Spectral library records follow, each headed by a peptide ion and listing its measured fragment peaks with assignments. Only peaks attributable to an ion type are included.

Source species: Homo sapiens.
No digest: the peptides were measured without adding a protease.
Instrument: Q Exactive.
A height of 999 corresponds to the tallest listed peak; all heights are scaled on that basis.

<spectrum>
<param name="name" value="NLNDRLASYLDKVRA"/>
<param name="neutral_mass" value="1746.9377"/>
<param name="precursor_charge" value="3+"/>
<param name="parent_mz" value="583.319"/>
<peakList>
<ion moz="136.075" ab="282" annotation="Y immonium"/>
<ion moz="200.139" ab="342" annotation="a2"/>
<ion moz="228.134" ab="56" annotation="b2"/>
<ion moz="294.676" ab="59" annotation="y5 2+"/>
<ion moz="351.219" ab="97" annotation="y6 2+"/>
<ion moz="473.319" ab="128" annotation="y4"/>
<ion moz="511.788" ab="38" annotation="y9 2+"/>
<ion moz="588.343" ab="329" annotation="y5"/>
<ion moz="701.424" ab="75" annotation="y6"/>
<ion moz="703.892" ab="44" annotation="y12 2+"/>
<ion moz="752.400" ab="37" annotation="y13-NH3 2+"/>
<ion moz="817.439" ab="52" annotation="y14 2+"/>
<ion moz="884.469" ab="46" annotation="b8"/>
<ion moz="1047.508" ab="124" annotation="b9"/>
<ion moz="1502.790" ab="110" annotation="b13"/>
<ion moz="1520.811" ab="999" annotation="y13"/>
</peakList>
</spectrum>
ID confidence: confident, 99%